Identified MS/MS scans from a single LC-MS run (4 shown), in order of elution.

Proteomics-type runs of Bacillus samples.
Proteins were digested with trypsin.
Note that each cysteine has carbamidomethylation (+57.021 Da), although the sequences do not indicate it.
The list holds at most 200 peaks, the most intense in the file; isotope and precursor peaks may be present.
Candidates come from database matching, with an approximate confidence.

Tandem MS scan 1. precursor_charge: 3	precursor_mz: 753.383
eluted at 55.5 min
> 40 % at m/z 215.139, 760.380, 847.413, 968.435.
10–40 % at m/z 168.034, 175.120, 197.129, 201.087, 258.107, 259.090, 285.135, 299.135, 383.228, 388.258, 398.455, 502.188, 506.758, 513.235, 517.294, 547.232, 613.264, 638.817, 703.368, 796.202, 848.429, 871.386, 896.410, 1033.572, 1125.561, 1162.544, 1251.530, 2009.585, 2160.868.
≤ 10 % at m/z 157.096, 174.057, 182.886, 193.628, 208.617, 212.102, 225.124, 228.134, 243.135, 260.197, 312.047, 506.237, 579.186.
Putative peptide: ELAESGIHFIGTGVSGGEEGALK
Reliability: good, 90%
Assignments: a(2) at 215.139, b(2)-18 at 225.124, b(2) at 243.135, internal EGA at 258.107, y(2) at 260.197, y(4) at 388.258, y(5) at 517.294, y(7) at 703.368, y(8) at 760.380, y(9) at 847.413

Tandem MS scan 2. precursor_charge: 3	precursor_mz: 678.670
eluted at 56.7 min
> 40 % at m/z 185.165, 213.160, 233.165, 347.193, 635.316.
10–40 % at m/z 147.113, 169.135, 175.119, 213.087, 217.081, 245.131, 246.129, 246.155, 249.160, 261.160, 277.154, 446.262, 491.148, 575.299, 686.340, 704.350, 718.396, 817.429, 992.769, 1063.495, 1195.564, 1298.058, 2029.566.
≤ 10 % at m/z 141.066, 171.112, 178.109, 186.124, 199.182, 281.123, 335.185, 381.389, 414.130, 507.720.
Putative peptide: IVLMASEEGGTEIEEVAEK
Reliability: good, 90%
Assignments: y(1) at 147.113, internal VA at 171.112, a(2) at 185.165, b(2) at 213.160, internal SE at 217.081, internal LM at 245.131, y(3) at 347.193, y(4) at 446.262, y(5) at 575.299, y(6)-18 at 686.340, y(6) at 704.350, y(7) at 817.429

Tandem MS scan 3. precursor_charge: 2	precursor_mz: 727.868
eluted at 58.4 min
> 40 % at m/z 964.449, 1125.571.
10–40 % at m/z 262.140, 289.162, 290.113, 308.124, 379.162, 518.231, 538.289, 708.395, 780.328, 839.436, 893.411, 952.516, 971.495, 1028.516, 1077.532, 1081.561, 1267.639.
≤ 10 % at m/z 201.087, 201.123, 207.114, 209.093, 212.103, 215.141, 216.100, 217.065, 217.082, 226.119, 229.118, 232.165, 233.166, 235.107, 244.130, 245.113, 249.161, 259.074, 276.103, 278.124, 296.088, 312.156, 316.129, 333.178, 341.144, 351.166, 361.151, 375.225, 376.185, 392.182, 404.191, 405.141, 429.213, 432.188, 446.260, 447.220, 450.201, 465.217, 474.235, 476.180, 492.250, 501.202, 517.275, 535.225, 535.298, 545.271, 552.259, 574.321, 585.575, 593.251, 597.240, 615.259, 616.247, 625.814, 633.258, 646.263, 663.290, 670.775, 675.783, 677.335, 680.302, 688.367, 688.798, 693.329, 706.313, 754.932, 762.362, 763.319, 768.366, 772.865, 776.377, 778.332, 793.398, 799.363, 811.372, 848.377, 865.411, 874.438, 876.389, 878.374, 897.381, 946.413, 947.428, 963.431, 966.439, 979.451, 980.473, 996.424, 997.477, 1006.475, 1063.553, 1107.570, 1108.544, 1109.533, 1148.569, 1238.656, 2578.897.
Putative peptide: DTLPGPWNQIGEK
Reliability: firm, 99%
Assignments: b(2) at 217.082, b(3)-18 at 312.156, y(3) at 333.178, y(7)-17^2 at 429.213, y(4) at 446.260, internal PGPWN at 552.259, y(5) at 574.321, y(6) at 688.367, y(7) at 874.438, y(8) at 971.495, y(9) at 1028.516, y(10)-18 at 1107.570, y(10)-17 at 1108.544, y(10) at 1125.571, y(11) at 1238.656
Looks chimeric with: GSYAIALFDNDNR, 2+, precursor 728.35. Ions: y(2) at 289.162, b(3) at 308.124, b(4) at 379.162, y(3) at 404.191, y(4) at 518.231, y(5) at 633.258, y(6) at 780.328, y(7) at 893.411, y(8) at 964.449, y(9) at 1077.532, y(10) at 1148.569

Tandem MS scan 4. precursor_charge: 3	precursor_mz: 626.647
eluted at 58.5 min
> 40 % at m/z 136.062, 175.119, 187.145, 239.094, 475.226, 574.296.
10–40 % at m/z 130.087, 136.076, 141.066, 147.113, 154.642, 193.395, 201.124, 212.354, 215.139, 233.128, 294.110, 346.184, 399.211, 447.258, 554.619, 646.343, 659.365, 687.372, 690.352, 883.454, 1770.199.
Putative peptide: TLEEGQAVSFEIVEGNR
Reliability: good, 90%
Assignments: y(1) at 175.119, a(2) at 187.145, b(2) at 215.139, y(3) at 346.184, y(4) at 475.226, y(5) at 574.296, y(6) at 687.372